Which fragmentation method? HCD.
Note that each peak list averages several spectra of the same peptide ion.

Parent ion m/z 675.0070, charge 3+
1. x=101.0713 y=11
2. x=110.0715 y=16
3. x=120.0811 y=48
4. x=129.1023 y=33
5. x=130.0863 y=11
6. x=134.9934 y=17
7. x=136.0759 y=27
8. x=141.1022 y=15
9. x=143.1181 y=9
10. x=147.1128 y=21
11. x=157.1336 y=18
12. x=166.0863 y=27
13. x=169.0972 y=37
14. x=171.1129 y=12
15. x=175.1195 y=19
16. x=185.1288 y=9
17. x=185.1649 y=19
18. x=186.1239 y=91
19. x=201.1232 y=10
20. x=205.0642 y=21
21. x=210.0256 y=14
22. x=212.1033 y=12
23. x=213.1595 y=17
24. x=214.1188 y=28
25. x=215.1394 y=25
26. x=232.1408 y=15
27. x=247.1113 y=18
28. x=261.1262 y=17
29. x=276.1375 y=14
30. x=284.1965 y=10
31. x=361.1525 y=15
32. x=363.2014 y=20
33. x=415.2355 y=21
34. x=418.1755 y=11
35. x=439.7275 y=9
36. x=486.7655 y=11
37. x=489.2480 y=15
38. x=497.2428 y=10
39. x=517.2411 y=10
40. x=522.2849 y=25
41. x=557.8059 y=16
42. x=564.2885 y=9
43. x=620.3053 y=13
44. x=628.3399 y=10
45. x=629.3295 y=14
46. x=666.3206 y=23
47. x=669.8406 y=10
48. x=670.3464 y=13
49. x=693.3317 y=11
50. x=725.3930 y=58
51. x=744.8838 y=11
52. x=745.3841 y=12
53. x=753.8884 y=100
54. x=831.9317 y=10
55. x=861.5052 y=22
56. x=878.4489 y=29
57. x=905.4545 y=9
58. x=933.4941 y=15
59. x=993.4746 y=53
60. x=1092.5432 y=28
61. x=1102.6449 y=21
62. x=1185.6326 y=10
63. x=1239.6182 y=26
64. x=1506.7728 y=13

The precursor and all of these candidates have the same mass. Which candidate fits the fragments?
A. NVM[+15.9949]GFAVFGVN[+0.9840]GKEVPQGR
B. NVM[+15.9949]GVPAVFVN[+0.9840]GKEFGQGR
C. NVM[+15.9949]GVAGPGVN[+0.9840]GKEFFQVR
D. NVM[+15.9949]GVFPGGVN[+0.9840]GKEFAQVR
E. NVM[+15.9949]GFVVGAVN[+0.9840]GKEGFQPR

It's B: NVM[+15.9949]GVPAVFVN[+0.9840]GKEFGQGR. Matched b and y ions by option: 8 for A, 20 for B, 9 for C, 9 for D and 7 for E.

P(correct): 0.99
Explained peaks: 753.8884 = y14++, 186.1239 = a2, 993.4746 = y9, 120.0811 = Imm-F, 169.0972 = internal-PA, 878.4489 = y8, 214.1188 = b2, 1092.5432 = y10, 1239.6182 = y11, 205.0642 = internal-M[+15.9949]G, 415.2355 = internal-PAVF, 175.1195 = y1, 247.1113 = internal-VM[+15.9949], 232.1408 = y2, 489.2480 = a5, 361.1525 = b3, 141.1022 = internal-PA-CO, 629.3295 = internal-PAVFVN[+0.9840], 1506.7728 = y14, 620.3053 = y11++, 670.3464 = y12++ M+1, 745.3841 = y14-NH3++, 171.1129 = internal-AV, 418.1755 = b4, 693.3317 = y6, 101.0713 = Imm-Q, 744.8838 = y14-H2O++, 831.9317 = y16++, 669.8406 = y12++, 497.2428 = y9++, 517.2411 = b5, 439.7275 = y8++, 143.1181 = internal-AV-CO, 564.2885 = y5, 905.4545 = y17++